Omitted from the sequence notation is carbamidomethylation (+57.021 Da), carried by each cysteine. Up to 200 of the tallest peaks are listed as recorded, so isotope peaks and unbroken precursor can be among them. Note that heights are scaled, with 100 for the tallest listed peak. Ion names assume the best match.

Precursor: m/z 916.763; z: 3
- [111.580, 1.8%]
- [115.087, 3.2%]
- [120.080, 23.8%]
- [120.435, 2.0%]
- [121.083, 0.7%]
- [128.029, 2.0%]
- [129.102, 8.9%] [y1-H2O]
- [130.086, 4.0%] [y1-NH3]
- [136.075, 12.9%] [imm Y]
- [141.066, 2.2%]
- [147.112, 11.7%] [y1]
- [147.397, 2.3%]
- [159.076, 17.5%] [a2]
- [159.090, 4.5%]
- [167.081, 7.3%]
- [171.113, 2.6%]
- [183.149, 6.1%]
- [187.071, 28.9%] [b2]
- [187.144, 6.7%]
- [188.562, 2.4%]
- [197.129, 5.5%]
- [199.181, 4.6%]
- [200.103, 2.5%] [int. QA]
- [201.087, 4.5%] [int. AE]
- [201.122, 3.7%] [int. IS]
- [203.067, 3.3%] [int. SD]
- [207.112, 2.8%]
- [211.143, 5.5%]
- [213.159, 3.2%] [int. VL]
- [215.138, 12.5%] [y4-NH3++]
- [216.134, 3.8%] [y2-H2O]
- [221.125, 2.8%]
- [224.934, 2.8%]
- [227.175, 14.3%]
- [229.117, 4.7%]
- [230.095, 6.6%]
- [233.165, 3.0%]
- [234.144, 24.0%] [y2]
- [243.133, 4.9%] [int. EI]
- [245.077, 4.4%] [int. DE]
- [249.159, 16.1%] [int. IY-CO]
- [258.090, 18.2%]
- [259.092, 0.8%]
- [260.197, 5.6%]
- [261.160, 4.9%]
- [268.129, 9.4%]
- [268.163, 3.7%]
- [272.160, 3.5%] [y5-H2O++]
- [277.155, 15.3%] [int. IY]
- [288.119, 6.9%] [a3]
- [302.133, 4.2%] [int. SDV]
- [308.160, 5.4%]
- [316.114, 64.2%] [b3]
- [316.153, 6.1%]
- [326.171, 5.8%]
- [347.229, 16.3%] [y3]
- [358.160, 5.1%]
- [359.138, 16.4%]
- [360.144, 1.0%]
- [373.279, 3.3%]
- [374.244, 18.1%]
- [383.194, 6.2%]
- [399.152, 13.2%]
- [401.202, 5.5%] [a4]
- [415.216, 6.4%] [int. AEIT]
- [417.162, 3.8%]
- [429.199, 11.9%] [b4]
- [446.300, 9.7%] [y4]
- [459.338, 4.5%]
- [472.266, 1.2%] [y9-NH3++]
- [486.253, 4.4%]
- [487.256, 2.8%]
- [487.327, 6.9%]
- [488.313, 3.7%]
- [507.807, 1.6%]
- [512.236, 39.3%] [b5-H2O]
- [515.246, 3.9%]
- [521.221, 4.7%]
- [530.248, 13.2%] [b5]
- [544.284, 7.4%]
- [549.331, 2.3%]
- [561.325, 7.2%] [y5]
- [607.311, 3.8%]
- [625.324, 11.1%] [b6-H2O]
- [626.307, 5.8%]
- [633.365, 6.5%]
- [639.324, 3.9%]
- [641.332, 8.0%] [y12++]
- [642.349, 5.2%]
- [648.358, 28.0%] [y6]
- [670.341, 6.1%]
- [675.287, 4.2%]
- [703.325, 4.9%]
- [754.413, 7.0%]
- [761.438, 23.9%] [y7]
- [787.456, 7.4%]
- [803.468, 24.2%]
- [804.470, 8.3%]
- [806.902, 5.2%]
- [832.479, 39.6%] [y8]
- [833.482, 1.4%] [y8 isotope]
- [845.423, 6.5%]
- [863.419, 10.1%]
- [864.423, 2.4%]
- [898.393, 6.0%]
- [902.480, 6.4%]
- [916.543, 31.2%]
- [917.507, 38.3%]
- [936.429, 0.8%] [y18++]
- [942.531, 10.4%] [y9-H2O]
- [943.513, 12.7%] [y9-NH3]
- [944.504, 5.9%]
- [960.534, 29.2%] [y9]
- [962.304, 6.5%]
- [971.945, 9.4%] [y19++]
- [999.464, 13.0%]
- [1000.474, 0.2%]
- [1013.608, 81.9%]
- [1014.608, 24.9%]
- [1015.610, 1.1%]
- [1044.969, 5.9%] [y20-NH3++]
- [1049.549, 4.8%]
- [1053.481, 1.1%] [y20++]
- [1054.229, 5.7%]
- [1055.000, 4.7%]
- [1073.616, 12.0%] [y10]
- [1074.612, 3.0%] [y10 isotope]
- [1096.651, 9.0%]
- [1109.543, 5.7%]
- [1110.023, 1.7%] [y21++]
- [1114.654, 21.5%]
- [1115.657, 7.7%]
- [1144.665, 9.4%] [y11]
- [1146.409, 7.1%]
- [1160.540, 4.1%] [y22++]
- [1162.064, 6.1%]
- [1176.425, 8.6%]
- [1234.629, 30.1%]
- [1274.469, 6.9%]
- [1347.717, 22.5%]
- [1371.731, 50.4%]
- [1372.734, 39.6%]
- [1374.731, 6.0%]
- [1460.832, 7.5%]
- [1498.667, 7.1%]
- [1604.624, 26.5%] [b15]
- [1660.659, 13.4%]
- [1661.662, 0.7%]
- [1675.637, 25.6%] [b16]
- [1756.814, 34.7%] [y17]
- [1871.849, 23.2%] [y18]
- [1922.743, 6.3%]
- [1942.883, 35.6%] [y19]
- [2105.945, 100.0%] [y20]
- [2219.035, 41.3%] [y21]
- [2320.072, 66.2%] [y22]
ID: DAEITIYADGSDESDAIQAISDVLSK with a sodium ion in place of a proton (+21.982 Da); the site is not settled
Match confidence: 0.90

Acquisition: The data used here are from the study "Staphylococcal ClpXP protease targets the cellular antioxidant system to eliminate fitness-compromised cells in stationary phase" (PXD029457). Biological source: Staphylococcus aureus. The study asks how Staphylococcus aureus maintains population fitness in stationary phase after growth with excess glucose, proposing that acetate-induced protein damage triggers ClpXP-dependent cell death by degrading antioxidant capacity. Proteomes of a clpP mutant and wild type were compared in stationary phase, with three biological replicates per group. Proteins were cut into peptides with trypsin. Spectrometer: Orbitrap Fusion Lumos.